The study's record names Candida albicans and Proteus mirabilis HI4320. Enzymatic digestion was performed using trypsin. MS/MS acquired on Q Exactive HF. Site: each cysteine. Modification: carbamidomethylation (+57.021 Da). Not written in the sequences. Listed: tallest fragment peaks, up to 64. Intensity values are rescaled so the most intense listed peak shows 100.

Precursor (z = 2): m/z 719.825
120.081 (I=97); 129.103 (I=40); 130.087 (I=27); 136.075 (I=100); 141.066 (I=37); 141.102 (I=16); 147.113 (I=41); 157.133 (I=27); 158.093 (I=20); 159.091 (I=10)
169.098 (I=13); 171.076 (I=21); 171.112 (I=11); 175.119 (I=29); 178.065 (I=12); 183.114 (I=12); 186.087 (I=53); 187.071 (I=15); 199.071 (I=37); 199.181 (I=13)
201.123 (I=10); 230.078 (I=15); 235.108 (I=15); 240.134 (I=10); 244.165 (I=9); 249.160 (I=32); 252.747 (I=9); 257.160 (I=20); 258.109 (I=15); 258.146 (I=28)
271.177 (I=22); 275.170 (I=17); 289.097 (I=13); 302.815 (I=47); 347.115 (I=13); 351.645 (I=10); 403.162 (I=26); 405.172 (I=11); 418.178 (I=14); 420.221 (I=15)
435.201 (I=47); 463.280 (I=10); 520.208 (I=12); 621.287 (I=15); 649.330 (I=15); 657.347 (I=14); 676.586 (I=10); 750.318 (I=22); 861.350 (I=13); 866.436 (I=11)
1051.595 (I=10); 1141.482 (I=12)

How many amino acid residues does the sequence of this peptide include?
The peptide has 12 residues.

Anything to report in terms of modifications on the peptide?
No.

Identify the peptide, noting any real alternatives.
GGALDFQEWCQK
P(correct): 99%

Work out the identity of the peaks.
ion	m/z
y1	147.11
y2	275.17
y3	435.20
y5	750.32
b3	186.09
y1-H2O	129.10
y1-NH3	130.09
y2-H2O	257.16
y2-NH3	258.15
y3-NH3	418.18
y6-NH3	861.35
a3	158.09
F immonium	120.08
W immonium	159.09

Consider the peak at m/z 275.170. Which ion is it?
Ion: y2. m/z: 275.170. Corresponds to the last 2 residues (QK), charge 1+.

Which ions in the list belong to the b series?
b3.

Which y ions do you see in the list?
y1, y2, y3 and y5.